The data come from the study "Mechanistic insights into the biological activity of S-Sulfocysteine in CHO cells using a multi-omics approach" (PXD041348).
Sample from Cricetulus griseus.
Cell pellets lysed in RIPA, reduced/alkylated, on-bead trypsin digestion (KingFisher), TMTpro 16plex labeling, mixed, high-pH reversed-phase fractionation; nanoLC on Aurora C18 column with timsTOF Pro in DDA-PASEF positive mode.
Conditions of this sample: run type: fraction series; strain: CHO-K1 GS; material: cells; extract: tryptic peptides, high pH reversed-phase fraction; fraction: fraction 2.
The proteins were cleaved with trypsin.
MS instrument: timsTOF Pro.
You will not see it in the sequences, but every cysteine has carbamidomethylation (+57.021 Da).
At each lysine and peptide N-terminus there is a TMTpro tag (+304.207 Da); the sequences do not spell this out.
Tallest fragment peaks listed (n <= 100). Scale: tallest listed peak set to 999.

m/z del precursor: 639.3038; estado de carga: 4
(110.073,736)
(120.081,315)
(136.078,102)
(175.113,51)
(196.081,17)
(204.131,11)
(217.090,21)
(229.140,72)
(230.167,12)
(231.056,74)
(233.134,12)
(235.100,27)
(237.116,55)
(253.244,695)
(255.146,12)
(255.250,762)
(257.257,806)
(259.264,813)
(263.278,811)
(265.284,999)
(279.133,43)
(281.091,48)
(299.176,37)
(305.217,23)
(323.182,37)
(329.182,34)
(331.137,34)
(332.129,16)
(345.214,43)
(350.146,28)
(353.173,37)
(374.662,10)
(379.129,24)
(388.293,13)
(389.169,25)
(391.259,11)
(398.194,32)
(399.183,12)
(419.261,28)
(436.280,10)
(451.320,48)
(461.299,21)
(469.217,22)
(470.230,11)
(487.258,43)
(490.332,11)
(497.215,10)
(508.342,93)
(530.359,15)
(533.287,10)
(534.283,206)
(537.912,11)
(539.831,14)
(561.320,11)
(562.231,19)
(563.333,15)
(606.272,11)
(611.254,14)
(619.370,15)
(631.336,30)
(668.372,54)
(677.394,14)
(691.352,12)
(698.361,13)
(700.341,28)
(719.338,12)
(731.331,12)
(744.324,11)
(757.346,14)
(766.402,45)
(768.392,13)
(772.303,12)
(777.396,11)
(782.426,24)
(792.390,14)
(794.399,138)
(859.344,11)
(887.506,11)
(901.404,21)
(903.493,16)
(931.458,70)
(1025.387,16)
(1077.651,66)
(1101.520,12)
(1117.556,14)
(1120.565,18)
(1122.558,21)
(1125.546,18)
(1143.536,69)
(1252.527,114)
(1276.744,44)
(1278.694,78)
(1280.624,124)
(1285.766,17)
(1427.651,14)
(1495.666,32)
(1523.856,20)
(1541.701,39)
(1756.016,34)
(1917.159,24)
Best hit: NDPYHPDHFNCANCGK, 0.99
PTMs: only the fixed ones
Precursor error: +3.4 ppm
Explained intensity: 23%
Observed mass: 2553.186 Da
Order not shown by the fragments: P6-D7, H8-F9, C11-N13
Explained peaks:
110.073: imm(H)
120.081: imm(F)
136.078: imm(Y)
350.146: internal HPD
391.259: a1
419.261: b1
451.320: y1
490.332: y2-H2O
497.215: internal PDHF
508.342: y2
534.283: b2
611.254: internal PDHFN
631.336: b3
668.372: y3
766.402: a4
794.399: b4
931.458: b5
1143.536: b7
1427.651: b9
1541.701: b10